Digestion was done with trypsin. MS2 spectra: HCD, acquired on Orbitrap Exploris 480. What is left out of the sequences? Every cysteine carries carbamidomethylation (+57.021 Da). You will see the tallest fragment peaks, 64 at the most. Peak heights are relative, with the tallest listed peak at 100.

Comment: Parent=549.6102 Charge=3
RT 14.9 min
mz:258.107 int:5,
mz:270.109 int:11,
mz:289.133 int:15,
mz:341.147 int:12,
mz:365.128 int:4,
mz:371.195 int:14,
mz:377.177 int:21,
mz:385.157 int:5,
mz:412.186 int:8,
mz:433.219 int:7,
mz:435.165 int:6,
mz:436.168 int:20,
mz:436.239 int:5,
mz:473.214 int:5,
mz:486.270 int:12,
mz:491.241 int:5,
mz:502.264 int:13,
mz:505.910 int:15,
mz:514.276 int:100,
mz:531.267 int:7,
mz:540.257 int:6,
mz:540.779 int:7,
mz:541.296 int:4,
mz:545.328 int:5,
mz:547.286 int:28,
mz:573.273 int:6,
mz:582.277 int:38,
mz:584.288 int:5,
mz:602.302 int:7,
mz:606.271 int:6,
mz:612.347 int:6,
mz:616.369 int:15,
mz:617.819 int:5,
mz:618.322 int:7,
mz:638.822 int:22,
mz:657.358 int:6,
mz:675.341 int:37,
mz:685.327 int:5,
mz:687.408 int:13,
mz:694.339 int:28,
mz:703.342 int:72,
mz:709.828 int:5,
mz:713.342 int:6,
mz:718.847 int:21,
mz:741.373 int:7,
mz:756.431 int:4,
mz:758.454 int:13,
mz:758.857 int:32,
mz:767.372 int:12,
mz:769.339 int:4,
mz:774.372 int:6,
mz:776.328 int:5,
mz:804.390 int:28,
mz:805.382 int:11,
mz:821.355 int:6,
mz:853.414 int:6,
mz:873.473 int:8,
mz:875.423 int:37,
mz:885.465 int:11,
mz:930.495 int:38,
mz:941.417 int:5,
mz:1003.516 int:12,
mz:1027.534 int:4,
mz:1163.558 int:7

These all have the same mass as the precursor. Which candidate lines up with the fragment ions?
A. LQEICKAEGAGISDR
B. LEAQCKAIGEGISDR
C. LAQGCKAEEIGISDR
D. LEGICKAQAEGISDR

The answer is A. Tally of matched b and y ions: 14 for A, 3 for B, 3 for C and 5 for D.

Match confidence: 99%
Interpreted peaks: y13^2 703.34, y11^2 582.28, y9 875.42, y7 675.34, y14-NH3^2 758.86, y13-H2O^2 694.34, y8 804.39, y5 547.29, y12^2 638.82, y3 377.18, internal-CK 289.13, b3 371.20, y10^2 502.26, y10 1003.52, y14^2 767.37, y11 1163.56, y6 618.32, y11-H2O^2 573.27, internal-QE 258.11